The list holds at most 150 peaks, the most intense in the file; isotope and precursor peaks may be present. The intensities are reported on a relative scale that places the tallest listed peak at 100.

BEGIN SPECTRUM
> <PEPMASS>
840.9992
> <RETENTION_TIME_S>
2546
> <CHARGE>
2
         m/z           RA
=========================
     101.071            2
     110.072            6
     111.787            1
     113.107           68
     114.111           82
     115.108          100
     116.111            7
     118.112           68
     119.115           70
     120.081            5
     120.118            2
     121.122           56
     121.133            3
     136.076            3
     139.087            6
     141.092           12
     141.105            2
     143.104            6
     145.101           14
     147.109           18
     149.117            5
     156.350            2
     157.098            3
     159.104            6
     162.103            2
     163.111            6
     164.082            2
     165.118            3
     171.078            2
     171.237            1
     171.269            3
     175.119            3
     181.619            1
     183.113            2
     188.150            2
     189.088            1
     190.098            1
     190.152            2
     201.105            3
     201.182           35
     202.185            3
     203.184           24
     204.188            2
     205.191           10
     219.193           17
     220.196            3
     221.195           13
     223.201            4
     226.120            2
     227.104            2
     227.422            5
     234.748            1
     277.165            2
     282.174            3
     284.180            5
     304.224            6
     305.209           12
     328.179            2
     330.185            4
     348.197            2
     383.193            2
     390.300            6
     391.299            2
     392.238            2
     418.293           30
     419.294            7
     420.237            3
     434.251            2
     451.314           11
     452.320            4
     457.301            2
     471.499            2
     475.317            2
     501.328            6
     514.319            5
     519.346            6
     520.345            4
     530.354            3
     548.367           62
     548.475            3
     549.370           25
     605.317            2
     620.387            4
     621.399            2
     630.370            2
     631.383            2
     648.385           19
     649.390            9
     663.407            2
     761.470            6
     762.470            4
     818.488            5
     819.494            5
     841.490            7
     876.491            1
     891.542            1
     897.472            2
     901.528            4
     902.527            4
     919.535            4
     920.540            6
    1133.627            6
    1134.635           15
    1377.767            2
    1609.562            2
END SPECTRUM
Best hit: [iTRAQ8plex]-LTELGTVDPK[iTRAQ8plex] [0.99]
Modified residues: an iTRAQ 8-plex tag on the N-terminus and an iTRAQ 8-plex tag on K10; Formula: C61[13C]14H129N17[15N]2O23; Calculated monoisotopic mass: 1679.9919 Da; Precursor error: -4.8 ppm; Backbone bonds with an ion: 9 of 9; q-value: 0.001; Residues the ladder does not order: none
Assignments:
- y1+, 451.314
- y2+, 548.367
- y3+, 663.407
- y6+, 920.540
- b1+, 418.293
- b2+, 519.346
- b3+, 648.385
- b4+, 761.470
- b5+, 818.488
- b6+, 919.535
- b8+, 1133.627
- y2-H2O+, 530.354
- y6-H2O+, 902.527
- b2-H2O+, 501.328
- b3-H2O+, 630.370
- b6-H2O+, 901.528
- a1+, 390.300
- a3+, 620.387
- a6+, 891.542
- cleaved tag, 305.209
- reporter ion, 113.107
- reporter ion, 114.111
- reporter ion, 115.108
- reporter ion, 116.111
- reporter ion, 118.112
- reporter ion, 119.115
- reporter ion, 120.118
- reporter ion, 121.122
- a1+ iso1, 391.299
- b1+ iso1, 419.294
- y1+ iso1, 452.320
- b2+ iso1, 520.345
- y2+ iso1, 549.370
- b3+ iso1, 649.390
- b4+ iso1, 762.470
- b5+ iso1, 819.494

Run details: This sample is of Capra hircus origin. Conditions of this sample: strain: Anhui white goat; material: ovary; itraq mix: prepubertal and pubertal ovaries. Cleavage enzyme: trypsin. The instrument used was Q Exactive HF.